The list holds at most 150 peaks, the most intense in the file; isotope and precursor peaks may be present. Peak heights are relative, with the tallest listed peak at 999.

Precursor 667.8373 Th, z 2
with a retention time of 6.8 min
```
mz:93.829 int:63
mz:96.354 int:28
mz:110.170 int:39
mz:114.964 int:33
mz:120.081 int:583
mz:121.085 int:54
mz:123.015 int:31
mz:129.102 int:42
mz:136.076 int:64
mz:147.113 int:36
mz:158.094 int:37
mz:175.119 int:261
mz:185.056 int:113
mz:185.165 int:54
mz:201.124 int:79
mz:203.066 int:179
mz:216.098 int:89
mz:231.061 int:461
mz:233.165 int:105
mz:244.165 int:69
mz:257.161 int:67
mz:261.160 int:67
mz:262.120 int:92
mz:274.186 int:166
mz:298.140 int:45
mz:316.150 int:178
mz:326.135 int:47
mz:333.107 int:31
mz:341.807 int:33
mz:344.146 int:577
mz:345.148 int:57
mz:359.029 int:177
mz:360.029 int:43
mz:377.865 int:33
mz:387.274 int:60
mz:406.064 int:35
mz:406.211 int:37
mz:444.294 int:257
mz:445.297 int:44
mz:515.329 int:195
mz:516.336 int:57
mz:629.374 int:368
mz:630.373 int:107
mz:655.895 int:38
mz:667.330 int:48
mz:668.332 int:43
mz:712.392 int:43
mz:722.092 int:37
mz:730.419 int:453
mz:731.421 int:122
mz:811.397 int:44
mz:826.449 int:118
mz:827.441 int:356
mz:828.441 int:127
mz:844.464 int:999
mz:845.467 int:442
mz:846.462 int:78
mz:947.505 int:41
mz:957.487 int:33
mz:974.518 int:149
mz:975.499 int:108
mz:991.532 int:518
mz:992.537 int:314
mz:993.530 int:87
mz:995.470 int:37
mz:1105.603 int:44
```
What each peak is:
y1 +R 175.119
y2 +V 274.186
y3 +I 387.274
y4 +G 444.294
y5 +A 515.329
y6 +N 629.374
y7 +T 730.419
y8 +N 844.464
y9 +F 991.532
b2 +DD 231.061
b3 +L 344.146
y1-NH3 158.094
y2-NH3 257.161
y8-H2O 826.449
y8-NH3 827.441
b3-H2O 326.135
a2 203.066
a3 316.150
int NT 216.098
int LF-CO 233.165
int LF 261.160
int FN 262.120
imm F 120.081
imm F 13C 121.085
b3 13C 345.148
y4 13C 445.297
y5 13C 516.336
y6 13C 630.373
y7 13C 731.421
y8-NH3 13C 828.441
y8 13C 845.467
y9 13C 992.537
ID: DDLFNTNAGIVR
Confidence in the match: high, 99%
Formula: C57H91N17O20; Theoretical neutral mass: 1333.6626 Da; Matched intensity: 80%; Backbone bonds with an ion: 10 of 11; Measured neutral mass: 1333.660 Da; Stretches of unproven order: none

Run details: Proteins were proteolysed with trypsin. Fragmentation was done with HCD.